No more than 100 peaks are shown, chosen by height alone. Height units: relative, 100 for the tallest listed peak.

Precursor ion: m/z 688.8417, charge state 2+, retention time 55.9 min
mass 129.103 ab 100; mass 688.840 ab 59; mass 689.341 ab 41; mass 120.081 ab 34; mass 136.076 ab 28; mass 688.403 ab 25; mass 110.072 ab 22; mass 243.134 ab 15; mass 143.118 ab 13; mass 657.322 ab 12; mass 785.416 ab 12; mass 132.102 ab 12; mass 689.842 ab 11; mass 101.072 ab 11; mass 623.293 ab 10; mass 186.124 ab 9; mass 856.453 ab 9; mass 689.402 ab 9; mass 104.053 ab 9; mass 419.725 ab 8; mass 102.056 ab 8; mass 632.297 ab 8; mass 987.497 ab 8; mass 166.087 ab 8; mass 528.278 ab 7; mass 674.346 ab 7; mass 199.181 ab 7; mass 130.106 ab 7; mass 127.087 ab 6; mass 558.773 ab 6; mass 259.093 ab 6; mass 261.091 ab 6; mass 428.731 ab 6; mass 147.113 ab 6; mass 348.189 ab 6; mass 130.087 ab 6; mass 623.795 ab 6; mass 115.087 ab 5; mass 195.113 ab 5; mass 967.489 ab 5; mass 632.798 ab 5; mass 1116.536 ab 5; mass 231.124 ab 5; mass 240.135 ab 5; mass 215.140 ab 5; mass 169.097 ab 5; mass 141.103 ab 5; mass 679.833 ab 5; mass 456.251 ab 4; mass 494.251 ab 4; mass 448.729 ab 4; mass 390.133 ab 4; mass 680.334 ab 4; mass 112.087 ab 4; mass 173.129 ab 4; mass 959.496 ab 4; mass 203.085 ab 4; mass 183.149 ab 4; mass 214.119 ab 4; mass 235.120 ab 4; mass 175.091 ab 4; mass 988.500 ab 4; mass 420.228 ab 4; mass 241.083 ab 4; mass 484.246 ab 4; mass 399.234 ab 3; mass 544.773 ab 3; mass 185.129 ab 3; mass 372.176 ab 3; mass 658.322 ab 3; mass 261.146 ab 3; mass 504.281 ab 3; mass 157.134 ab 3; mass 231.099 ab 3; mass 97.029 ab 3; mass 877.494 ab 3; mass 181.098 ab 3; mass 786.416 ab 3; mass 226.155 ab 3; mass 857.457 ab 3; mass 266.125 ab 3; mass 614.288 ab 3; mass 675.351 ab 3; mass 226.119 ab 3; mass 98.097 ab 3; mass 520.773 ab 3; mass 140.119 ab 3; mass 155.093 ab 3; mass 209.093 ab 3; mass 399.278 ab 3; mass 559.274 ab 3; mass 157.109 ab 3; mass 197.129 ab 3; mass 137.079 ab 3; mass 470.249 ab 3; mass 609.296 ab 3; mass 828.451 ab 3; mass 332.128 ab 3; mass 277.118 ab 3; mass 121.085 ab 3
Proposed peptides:
#1 RELEEKAMEEL (almost certain)
Calculated mass: 1375.6653 Da
Mass error: +2.6 ppm
Intensity explained: 39%
Cleavages seen: 8 of 10
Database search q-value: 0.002
Protein match: Kinesin-like protein KIF2C (KIF2C, Q99661)
Residues: 642-652
Order not fixed by the main ion series: R1-L3
Marked peaks: 102.06 = Imm-E | 104.05 = Imm-M | 112.09 = Imm-R-NH3 | 132.10 = y1 | 243.13 = y2-H2O | 261.15 = y2 | 332.13 = int AME | 372.18 = y3-H2O | 390.13 = int MEE | 399.23 = b3 | 419.73 = b7-H2O²⁺ | 420.23 = b7-H2O²⁺ M+1 | 428.73 = b7²⁺ | 494.25 = b8²⁺ | 528.28 = b4 | 558.77 = b9²⁺ | 559.27 = b9²⁺ M+1 | 614.29 = b10-H2O²⁺ | 623.29 = b10²⁺ | 623.80 = b10²⁺ M+1 | 657.32 = b5 | 658.32 = b5 M+1 | 679.83 = precursor-H2O²⁺ | 680.33 = precursor-H2O²⁺ M+1 | 688.84 = precursor²⁺ | 689.34 = precursor²⁺ M+1 | 689.84 = precursor²⁺ M+2 | 785.42 = b6 | 786.42 = b6 M+1 | 856.45 = b7 | 857.46 = b7 M+1 | 959.50 = a8 | 987.50 = b8 | 988.50 = b8 M+1 | 1116.54 = b9

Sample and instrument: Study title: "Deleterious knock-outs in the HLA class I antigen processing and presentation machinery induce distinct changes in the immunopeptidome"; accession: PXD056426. The sample was prepared from Homo sapiens. Sample conditions: strain: HAP1; material: cultured cells; extract: HLA class I immunopeptides (W6/32 immunoprecipitation). Sample preparation did not include digestion with a protease. Note that the data were acquired on Q Exactive HF with HCD fragmentation.